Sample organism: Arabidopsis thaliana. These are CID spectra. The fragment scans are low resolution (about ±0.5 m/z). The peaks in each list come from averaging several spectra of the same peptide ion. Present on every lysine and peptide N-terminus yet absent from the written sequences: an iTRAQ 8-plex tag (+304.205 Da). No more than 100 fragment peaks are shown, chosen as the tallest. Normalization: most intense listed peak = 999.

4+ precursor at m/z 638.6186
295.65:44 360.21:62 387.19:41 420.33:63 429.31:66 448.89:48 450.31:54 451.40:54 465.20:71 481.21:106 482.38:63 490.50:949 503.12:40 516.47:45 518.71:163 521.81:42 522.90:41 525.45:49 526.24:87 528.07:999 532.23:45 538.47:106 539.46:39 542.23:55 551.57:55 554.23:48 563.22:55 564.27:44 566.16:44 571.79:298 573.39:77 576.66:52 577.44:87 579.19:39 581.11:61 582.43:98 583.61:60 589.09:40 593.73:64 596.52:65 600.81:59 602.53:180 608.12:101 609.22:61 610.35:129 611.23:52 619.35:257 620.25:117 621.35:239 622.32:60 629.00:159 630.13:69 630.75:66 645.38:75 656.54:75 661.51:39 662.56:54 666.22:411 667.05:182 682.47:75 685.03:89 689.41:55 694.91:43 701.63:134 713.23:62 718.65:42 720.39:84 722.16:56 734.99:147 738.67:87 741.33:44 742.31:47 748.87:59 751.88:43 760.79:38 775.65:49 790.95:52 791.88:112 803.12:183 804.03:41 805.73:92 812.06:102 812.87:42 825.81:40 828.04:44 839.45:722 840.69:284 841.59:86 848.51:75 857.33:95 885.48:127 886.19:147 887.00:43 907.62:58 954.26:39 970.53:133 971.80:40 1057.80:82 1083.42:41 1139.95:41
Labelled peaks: 387.19 y3 +IVR, 839.45 y7, 970.53 y8 +M, 738.67 y13^2, 812.06 y14^2 +F, 885.48 y15^2 +F, 645.38 b4, 582.43 b8^2, 666.22 b10^2 +PA, 734.99 b11^2 +H, 490.50 b11^3, 791.88 b12^2 +L, 528.07 b12^3, 857.33 b13^2 +M, 571.79 b13^3, 803.12 y14-H2O^2
Peptide candidates:
- IVGAHFFSPAHLMPLLEIVR (leaning)
- IVGAHFFSPAHIMPLLEIVR (doubtful)
These differ only by I and L, which have the same mass.